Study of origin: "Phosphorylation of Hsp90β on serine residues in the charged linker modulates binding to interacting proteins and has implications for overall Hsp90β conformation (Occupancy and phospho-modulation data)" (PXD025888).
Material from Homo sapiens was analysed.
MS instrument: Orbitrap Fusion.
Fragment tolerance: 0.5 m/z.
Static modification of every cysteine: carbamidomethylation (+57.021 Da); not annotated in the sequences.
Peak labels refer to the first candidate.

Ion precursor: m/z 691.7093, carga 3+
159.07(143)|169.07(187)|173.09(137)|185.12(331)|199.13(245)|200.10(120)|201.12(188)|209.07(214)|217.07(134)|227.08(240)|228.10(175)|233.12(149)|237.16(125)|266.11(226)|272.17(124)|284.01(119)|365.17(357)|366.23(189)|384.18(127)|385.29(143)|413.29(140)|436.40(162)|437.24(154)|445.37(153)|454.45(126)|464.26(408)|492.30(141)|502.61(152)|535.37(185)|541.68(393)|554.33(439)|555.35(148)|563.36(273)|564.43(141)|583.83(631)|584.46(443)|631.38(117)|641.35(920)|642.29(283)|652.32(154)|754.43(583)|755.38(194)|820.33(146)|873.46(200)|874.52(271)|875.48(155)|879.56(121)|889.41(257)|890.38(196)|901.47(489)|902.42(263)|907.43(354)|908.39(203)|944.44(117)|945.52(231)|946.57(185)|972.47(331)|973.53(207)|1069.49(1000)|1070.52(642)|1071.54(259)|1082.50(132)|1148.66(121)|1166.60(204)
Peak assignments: y1 +R(+10.01) 185.12; y3 +AQ 384.18; y5 +GL 554.33; y6 +S 641.35; y7 +L 754.43; y8 +F 901.47; y9 +A 972.47; y10 +P 1069.49; y10++ 535.37; y11 +P 1166.60; y11++ 583.83; b3 +VQH 365.17; b4 +V 464.26; b5 +V 563.36; b7 +QE 820.33; b8 +S 907.43; b8++ 454.45; b9++ +P 502.61; y11-H2O 1148.66; b8-H2O 889.41; y5 isotope 555.35; y6 isotope 642.29; y7 isotope 755.38; y8 isotope 902.42; b8 isotope 908.39; y9 isotope 973.53; y10 isotope 1070.52
Best match: VQHVVQESPPAFLSGLAQR(+10.01)
Confidence in the match: firm
Modifications: a heavy SILAC label on R19 | Bonds covered: 13 of 18 | Protein match: General transcription and DNA repair factor IIH helicase subunit XPD (ERCC2, P18074) | Protein positions: 346-364 | Organism: Homo sapiens | Order not shown by the fragments: V1-H3, Q6-E7, G15-L16, A17-Q18